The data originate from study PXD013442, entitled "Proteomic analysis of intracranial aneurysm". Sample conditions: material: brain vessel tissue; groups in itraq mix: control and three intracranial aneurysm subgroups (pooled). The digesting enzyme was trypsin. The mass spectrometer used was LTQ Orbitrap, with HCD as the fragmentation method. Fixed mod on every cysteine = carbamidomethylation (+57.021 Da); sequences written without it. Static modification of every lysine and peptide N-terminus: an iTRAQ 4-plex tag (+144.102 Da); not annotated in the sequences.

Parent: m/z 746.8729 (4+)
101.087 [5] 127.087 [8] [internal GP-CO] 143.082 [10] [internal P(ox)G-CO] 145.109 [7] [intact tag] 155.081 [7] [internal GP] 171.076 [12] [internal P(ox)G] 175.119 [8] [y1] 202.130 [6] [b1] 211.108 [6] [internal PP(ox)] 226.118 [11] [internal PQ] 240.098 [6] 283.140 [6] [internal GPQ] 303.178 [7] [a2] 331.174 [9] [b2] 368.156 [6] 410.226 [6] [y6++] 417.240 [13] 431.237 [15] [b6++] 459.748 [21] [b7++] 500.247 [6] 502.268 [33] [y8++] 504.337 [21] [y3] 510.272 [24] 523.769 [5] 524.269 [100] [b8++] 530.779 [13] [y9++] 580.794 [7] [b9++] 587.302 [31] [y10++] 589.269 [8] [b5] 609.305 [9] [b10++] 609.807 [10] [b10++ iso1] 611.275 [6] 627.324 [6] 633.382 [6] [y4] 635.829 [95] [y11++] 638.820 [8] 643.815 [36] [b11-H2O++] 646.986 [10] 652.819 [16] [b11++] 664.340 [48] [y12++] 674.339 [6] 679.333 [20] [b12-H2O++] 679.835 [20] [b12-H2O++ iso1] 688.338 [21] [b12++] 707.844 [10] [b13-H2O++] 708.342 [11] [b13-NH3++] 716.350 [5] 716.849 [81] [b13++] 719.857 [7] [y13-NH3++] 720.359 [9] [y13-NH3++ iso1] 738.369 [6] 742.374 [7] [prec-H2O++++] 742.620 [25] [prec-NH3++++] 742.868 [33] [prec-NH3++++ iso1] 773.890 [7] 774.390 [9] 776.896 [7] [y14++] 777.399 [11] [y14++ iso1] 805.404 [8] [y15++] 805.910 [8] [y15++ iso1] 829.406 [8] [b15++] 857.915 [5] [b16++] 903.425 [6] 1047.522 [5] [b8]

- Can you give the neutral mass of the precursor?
  The value is 2983.462 Da, the product of (m/z − 1.00728) and 4.

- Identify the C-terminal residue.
  The residue is arginine (R).

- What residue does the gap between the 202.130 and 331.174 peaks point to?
  The step is 129.044; glutamate (E) has residue mass 129.043 and matches it.

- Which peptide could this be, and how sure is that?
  {"GESGNKGEP(ox)GSAGPQGPP(ox)GPSGEEGKR": "90%"}

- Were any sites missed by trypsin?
  Cleavage was missed after K6 and K26, for a total of 2.